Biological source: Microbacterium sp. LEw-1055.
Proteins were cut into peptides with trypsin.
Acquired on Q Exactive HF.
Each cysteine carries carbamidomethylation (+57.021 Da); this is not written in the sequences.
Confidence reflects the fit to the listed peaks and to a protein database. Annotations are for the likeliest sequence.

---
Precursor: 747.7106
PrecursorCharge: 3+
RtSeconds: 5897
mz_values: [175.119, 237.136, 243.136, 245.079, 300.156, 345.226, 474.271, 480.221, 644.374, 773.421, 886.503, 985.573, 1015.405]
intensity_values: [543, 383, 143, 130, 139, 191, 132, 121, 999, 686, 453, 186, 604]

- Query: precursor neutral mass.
  2240.110 Da, i.e. (m/z − 1.00728) × 3.

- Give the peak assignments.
  175.119 y(1); 345.226 y(3); 474.271 y(4); 644.374 y(6); 773.421 y(7); 886.503 y(8); 985.573 y(9); 237.136 b(2); 480.221 b(4); 1015.405 b(9); 243.136 internal EI; 245.079 internal DE; 300.156 internal LEG

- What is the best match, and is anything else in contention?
  VHNEYGADEIQVLEGLEAVR
Certainty: 0.99
Could also be: none

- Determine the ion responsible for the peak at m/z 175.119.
  The ion y(1) gives the peak at m/z 175.119; it corresponds to the last residue (R), charge 1+.